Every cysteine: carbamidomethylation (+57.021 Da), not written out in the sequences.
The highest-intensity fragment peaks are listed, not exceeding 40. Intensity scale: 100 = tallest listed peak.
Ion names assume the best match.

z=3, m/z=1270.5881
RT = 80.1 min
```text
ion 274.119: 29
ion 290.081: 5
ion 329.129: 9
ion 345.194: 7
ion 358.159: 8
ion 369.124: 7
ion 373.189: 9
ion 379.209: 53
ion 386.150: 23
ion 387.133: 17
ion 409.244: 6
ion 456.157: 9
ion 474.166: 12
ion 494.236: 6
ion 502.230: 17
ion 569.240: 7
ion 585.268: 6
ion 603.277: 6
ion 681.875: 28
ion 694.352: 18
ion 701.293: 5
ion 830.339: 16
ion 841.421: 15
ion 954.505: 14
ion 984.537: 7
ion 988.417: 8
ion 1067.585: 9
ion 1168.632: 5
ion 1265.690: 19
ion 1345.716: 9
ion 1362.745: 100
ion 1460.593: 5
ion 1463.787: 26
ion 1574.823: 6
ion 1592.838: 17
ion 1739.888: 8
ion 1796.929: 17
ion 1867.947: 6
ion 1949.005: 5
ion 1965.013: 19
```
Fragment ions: b2 274.119, internal CE 290.081, internal CPA 329.129, a3 345.194, internal VEE 358.159, internal EPC-H2O 369.124, b3 373.189, y3 379.209, internal PQC 386.150, internal EPC 387.133, internal PPTL 409.244, internal PCES 474.166, y4 494.236, b4 502.230, internal PAGFET 603.277, y12++ 681.875, y6 694.352, internal PCESIN 701.293, y7 841.421, y8 954.505, y9 1067.585, y10 1168.632, y11 1265.690, y12-NH3 1345.716, y12 1362.745, b12 1460.593, y13 1463.787, y14-H2O 1574.823, y14 1592.838, y15 1739.888, y16 1796.929, y17 1867.947, y18 1965.013
Top hit: SWVEEPCESINEPQCPAGFETPPTLLFSLDGFR (confident, 99%)
Modifications: only the fixed ones
Molecular formula: C170H249N41O55S2
Calculated mass: 3808.7389 Da
Intensity explained: 90%
Source protein: Ectonucleotide pyrophosphatase/phosphodiesterase family member 1 (ENPP1, P22413)
Position in protein: 189-221
Organism: Homo sapiens
Measured neutral mass: 3808.742 Da

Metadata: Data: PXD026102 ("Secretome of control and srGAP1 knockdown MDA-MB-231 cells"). Sample organism: Homo sapiens. Proteolysis was carried out with trypsin. These spectra were measured on Q Exactive HF.